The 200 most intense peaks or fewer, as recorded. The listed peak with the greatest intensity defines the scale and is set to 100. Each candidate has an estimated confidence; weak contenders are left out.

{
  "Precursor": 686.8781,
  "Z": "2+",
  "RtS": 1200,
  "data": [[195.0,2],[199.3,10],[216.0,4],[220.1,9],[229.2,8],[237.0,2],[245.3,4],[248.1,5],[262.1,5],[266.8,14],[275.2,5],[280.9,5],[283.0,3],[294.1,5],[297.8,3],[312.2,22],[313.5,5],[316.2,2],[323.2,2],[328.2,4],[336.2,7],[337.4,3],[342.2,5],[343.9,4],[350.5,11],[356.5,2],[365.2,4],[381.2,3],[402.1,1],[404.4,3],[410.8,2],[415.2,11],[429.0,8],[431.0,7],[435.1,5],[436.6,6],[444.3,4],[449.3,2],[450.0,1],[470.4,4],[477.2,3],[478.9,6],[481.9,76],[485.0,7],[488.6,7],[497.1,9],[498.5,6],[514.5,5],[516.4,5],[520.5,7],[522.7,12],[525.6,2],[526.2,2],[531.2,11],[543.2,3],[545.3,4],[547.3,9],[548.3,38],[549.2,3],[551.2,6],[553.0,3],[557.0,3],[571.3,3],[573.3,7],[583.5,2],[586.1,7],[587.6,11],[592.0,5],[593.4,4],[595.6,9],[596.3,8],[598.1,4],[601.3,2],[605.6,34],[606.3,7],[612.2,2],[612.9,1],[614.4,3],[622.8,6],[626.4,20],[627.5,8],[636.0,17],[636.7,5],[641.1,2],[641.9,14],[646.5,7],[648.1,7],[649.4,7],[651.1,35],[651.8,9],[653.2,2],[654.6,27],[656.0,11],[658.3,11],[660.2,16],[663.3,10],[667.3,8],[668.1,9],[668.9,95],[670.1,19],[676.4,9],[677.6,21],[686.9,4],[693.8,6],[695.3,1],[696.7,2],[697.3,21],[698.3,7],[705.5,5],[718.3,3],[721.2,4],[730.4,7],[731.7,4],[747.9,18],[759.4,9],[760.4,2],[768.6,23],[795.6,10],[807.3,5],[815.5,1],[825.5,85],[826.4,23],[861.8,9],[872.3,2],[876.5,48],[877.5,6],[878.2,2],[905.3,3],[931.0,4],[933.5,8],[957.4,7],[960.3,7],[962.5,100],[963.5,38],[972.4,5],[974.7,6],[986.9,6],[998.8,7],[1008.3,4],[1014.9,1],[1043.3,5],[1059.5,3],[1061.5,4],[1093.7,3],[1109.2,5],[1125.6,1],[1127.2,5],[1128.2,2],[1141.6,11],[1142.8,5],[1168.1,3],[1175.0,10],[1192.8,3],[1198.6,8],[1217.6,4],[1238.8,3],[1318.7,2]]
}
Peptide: VVIVHGAAEHQGR
Estimated probability: 0.99
Also possible: none
Formula: C59H97N21O17
Mass error: +3.3 ppm
Intensity explained: 41%
Backbone bonds with an ion: 10 of 12
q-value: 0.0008
Species: Cutibacterium granulosum
Measured neutral mass: 1371.742 Da
Cleavage: one end was not made by the enzyme
Order not fixed by the main ion series: H10-Q11
Labelled peaks:
199.3	b2+
312.2	b3+
481.9	y9++
497.1	y4+
548.3	b5+
549.2	b5+ isotope
605.6	b6+
626.4	y5+
627.5	y5+ isotope
658.3	b7-H2O+
676.4	b7+
697.3	y6+
698.3	y6+ isotope
768.6	y7+
825.5	y8+
826.4	y8+ isotope
876.5	b9+
877.5	b9+ isotope
962.5	y9+
963.5	y9+ isotope
1061.5	y10+
1141.6	b11+
1198.6	b12+

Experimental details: The sample under study is from Cutibacterium granulosum DSM 20700. The protein sample was treated with trypsin for digestion. Spectra were recorded on Orbitrap Fusion Lumos using CID fragmentation. Low-resolution MS/MS; allow 0.5 m/z on fragment masses.